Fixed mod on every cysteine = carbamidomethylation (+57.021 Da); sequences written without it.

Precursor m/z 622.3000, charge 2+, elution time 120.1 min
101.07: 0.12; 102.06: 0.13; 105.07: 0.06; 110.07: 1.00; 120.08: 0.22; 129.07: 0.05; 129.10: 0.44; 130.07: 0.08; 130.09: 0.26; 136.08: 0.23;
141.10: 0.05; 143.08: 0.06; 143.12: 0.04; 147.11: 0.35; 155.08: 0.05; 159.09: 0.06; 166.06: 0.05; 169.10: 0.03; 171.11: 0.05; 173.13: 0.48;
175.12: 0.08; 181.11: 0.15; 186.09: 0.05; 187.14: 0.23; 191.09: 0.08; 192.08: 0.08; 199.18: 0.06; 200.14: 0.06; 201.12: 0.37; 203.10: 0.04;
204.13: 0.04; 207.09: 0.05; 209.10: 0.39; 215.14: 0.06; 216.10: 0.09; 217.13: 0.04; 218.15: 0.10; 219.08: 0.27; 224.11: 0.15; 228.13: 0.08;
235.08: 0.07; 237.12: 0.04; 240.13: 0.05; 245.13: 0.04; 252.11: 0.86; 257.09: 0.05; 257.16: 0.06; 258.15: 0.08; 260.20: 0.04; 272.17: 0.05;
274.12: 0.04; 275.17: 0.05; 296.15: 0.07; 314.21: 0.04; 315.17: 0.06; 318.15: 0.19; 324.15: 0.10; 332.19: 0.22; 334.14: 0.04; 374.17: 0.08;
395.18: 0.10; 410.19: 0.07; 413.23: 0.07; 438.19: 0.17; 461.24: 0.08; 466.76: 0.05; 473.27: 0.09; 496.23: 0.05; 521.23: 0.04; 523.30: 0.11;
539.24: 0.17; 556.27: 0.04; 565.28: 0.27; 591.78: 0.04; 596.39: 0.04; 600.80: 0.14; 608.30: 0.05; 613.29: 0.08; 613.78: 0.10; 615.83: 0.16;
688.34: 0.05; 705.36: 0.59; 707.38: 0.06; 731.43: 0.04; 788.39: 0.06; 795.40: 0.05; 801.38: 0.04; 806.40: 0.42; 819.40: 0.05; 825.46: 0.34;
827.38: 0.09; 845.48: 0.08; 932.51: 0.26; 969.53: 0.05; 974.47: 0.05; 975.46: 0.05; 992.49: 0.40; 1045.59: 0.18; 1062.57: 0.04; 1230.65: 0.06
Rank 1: (+43.01)-AHWTPFEGQK
Estimated probability: 99%
Chemical formula: C57H78N16O16
Theoretical neutral mass: 1242.5782 Da
Mass error: +5.8 ppm
Explained intensity: 53%
From protein: Multifunctional protein CAD (CAD, P27708)
Order taken from the database: none
Identified fragments:
m/z 101.07: immonium Q
m/z 102.06: immonium E
m/z 110.07: immonium H
m/z 120.08: immonium F
m/z 129.10: y1-H2O
m/z 130.09: y1-NH3
m/z 147.11: y1
m/z 159.09: immonium W
m/z 186.09: GQ internal
m/z 217.13: PF-CO internal
m/z 224.11: a2
m/z 245.13: PF internal
m/z 252.11: b2
m/z 257.16: y2-H2O
m/z 258.15: y2-NH3
m/z 275.17: y2
m/z 296.15: HW-CO internal
m/z 315.17: y3-NH3
m/z 324.15: HW internal
m/z 332.19: y3
m/z 334.14: FEG internal
m/z 374.17: PFE internal
m/z 410.19: a3
m/z 438.19: b3
m/z 461.24: y4
m/z 521.23: b4-H2O
m/z 539.24: b4
m/z 556.27: y9-H2O++
m/z 565.28: y9++
m/z 608.30: y5
m/z 613.29: precursor-H2O++
m/z 613.78: precursor-NH3++
m/z 688.34: y6-NH3
m/z 705.36: y6
m/z 788.39: y7-H2O
m/z 806.40: y7
m/z 974.47: y8-H2O
m/z 975.46: y8-NH3
m/z 992.49: y8

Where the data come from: The sample is from Homo sapiens. Recorded for this sample: material: cell line; strain: IGROV1CP. Cleavage enzyme: trypsin. Fragmentation = HCD.